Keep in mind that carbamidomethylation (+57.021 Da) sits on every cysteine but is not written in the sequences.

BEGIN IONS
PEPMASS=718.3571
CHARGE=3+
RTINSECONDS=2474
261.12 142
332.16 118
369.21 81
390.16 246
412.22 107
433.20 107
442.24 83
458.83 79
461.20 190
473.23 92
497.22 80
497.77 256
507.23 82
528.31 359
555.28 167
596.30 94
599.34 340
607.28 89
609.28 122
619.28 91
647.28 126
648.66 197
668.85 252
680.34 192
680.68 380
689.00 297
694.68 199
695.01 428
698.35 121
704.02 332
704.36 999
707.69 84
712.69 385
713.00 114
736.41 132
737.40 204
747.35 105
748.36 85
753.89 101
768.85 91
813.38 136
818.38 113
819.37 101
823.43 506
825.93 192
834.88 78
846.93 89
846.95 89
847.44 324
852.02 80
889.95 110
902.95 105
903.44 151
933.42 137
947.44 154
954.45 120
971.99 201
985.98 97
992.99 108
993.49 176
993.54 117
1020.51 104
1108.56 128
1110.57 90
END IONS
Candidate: APYEWK(+43.01)NLDGISHAPNAVK 0.75
Measured neutral mass: 2152.049 Da
What each peak is: 823.43 y8, 695.01 y18^3+ isotope, 712.69 precursor-17^3+, 528.31 y5, 599.34 y6, 390.16 internal-PYE, 694.68 y18^3+, 461.20 b4, 993.49 y17^2+ isotope, 813.38 b14^2+, 736.41 y7, 1108.56 y11, 647.28 b5, 609.28 b10^2+, 954.45 b17^2+, 332.16 b3, 993.54 y10, 818.38 b6, 992.99 y17^2+, 433.20 a4, 412.22 y8^2+, 902.95 y16-17^2+, 753.89 y14^2+, 619.28 a5, 768.85 b13-18^2+, 846.93 y15^2+

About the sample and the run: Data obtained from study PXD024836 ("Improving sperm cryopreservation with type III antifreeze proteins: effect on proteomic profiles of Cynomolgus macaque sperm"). Experimental condition: organism: Macaca fascicularis; material: sperm. The digestion used trypsin. Instrument | timsTOF Pro.